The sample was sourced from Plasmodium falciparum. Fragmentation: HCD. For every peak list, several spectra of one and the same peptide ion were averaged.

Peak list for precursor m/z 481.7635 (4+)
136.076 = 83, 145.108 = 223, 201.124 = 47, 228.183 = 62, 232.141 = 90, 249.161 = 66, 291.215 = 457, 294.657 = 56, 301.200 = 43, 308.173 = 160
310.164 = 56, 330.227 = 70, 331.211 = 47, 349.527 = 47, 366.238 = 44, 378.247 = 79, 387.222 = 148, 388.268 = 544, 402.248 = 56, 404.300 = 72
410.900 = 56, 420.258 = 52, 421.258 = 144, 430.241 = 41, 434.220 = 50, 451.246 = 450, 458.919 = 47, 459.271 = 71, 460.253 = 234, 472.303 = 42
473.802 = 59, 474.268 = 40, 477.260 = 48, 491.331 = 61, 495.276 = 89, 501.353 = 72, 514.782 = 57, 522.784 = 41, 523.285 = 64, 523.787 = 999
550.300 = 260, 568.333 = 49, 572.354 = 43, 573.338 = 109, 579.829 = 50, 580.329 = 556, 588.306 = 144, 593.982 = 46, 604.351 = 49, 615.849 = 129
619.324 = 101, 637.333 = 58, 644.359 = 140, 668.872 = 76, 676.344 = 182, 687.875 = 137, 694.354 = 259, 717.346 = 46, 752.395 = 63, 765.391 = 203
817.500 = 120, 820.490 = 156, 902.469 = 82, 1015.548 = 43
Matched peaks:
291.215 → y1 +K(+144.10)
451.246 → y2 +C(+57.02)
588.306 → y3 +H
294.657 → y3^2
717.346 → y4 +E
495.276 → y5^2 +K(+144.10)
523.787 → y6^2 +G
349.527 → y6^3
580.329 → y7^2 +L
387.222 → y7^3
615.849 → y8^2 +A
410.900 → y8^3
644.359 → y9^2 +G
687.875 → y10^2 +S
458.919 → y10^3
752.395 → y11^2 +E
308.173 → b1 +(+144.10)-Y
421.258 → b2 +I
550.300 → b3 +E
637.333 → b4 +S
694.354 → b5 +G
765.391 → b6 +A
604.351 → b9^2 +LGK(+144.10)
668.872 → b10^2 +E
434.220 → y2-NH3
514.782 → y6-H2O^2
619.324 → b4-H2O
676.344 → b5-H2O
477.260 → parent-H2O^4
330.227 → internal GK(+144.10)
402.248 → internal K(+144.10)E
459.271 → internal GK(+144.10)E
572.354 → internal LGK(+144.10)E
136.076 → imm(Y)
145.108 → cleaved tag
Likeliest peptide: (+144.10)-YIESGALGK(+144.10)EHC(+57.02)K(+144.10) [0.99]
Molecular formula: C76[13C]9H138N21[15N]3O24S | Theoretical neutral mass: 1923.0250 Da | Bonds covered: 12 of 12 | Residues the ladder does not order: none